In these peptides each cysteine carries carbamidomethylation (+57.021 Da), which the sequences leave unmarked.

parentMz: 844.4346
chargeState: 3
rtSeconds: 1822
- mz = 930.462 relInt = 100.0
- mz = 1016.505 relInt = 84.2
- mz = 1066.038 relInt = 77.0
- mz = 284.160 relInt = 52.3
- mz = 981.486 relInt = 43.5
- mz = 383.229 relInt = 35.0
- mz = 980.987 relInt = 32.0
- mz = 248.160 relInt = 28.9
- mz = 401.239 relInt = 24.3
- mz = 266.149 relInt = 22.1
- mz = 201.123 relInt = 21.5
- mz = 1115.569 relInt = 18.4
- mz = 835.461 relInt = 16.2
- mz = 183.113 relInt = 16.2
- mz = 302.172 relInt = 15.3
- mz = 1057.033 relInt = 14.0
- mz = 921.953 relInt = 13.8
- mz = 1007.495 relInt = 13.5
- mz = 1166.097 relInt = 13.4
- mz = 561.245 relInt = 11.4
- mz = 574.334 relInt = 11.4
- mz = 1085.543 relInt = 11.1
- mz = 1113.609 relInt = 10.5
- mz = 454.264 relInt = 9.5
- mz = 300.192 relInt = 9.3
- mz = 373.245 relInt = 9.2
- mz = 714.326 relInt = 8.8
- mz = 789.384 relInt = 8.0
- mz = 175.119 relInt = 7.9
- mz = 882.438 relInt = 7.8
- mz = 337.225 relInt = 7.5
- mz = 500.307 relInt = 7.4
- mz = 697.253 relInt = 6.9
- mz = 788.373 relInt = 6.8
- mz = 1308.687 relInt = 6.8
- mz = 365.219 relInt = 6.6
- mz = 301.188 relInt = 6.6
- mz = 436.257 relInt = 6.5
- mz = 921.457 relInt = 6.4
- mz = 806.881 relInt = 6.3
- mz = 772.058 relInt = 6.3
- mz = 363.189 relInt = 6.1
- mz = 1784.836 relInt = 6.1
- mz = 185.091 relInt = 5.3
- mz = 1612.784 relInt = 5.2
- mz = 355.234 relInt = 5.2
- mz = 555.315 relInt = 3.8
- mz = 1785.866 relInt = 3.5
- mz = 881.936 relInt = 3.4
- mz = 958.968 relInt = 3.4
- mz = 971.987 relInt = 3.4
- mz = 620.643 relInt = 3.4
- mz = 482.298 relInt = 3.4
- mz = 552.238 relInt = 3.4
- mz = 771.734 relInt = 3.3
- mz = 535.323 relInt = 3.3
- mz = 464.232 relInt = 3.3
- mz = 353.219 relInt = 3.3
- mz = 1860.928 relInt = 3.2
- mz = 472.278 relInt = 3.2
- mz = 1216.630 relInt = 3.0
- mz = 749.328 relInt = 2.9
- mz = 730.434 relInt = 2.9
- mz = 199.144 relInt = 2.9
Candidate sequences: {"VTTVVATPGQGPDRPLEVSYTDTK": "near certain"}
PTMs: none; Calculated mass: 2530.2915 Da; Measured neutral mass: 2530.282 Da; Stretches of unproven order: G9-Q10, G11-D13, R14-V18, S19-Y20, T23-K24
Labelled peaks: y2 at 248.16, y3 at 363.19, y4 at 464.23, y6 at 714.33, y11 at 1308.69, y14^2 at 789.38, y16^2 at 881.94, y17^2 at 930.46, y18^2 at 980.99, y19^2 at 1016.51, y20^2 at 1066.04, y21^2 at 1115.57, y22^2 at 1166.10, y23^2 at 1216.63, b2 at 201.12, b3 at 302.17, b4 at 401.24, b5 at 500.31, y17-18^2 at 921.46, y17-17^2 at 921.95, y18-18^2 at 971.99, y19-18^2 at 1007.50, y20-18^2 at 1057.03, b2-18 at 183.11, b3-18 at 284.16, b4-18 at 383.23, b5-18 at 482.30, a4 at 373.25, int. VV at 199.14, int. TVV at 300.19, int. PGQGPD at 552.24, y18^2 iso1 at 981.49

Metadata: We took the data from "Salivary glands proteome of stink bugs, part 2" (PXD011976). Organism of origin: Nezara viridula. Salivary gland proteomes of two phytophagous stink bugs, the invasive brown marmorated stink bug and the native southern green stink bug, were characterised by LC-MS/MS to compare salivary protein functions relevant to plant-insect interactions. This part of the dataset holds the southern green stink bug sample. Sample details: material: salivary glands; sex and stage: mature female; extract: soluble protein extract, trypsin digest. Proteins were proteolysed with trypsin. These spectra were measured on Q Exactive Plus.